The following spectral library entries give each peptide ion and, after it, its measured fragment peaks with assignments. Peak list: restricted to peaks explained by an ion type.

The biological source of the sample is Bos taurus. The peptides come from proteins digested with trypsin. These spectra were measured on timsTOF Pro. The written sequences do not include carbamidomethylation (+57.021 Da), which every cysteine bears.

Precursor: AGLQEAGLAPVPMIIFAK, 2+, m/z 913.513
258.105	10	internal-QE
370.203	9	b4
442.223	12	internal-LQEA
478.305	6	y4
481.240	11	b5-H2O
499.247	9	b5
553.247	5	b6-NH3
570.281	24	b6
599.313	4	a7
627.305	22	b7
712.389	7	a8
722.368	5	b8-H2O
722.426	7	y6
740.389	24	b8
792.932	5	y15²⁺
793.406	10	b9-H2O
811.424	23	b9
819.477	20	y7
1007.545	13	b11
1015.593	100	y9
1086.619	17	y10
1199.710	7	y11
1256.727	30	y12
1327.778	5	y13
1826.008	14	precursor
Match confidence: 99%